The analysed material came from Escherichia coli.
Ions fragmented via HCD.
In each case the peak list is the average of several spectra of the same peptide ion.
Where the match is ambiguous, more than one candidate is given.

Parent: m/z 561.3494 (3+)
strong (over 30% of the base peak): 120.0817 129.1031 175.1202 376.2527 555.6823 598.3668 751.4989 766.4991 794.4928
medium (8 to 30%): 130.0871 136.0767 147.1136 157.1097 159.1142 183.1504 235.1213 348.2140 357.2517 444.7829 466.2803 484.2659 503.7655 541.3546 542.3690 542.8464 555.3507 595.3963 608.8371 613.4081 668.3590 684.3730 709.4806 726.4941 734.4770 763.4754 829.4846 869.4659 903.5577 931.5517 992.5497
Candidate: QRVTIPVHPIIRPR (confidence 0.85)
Modifications: none
Chemical formula: C76H132N26O17
Calculated mass: 1681.0264 Da
Explained intensity: 61%
Bonds covered: 6 of 13
Protein: PF03932 family protein CutC (cutC, P67826)
Organism: Escherichia coli
Peak assignments: {"157.1097": "y1-H2O", "175.1202": "y1", "235.1213": "internal HP", "348.2140": "b6(2+)", "376.2527": "y6(2+)", "444.7829": "y7(2+)", "466.2803": "b8(2+)", "541.3546": "y4", "542.8464": "y9(2+)", "555.3507": "precursor-H2O(3+)", "555.6823": "precursor-NH3(3+)", "598.3668": "b5", "734.4770": "y6-NH3", "751.4989": "y6", "766.4991": "a7", "794.4928": "b7", "903.5577": "a8", "931.5517": "b8"}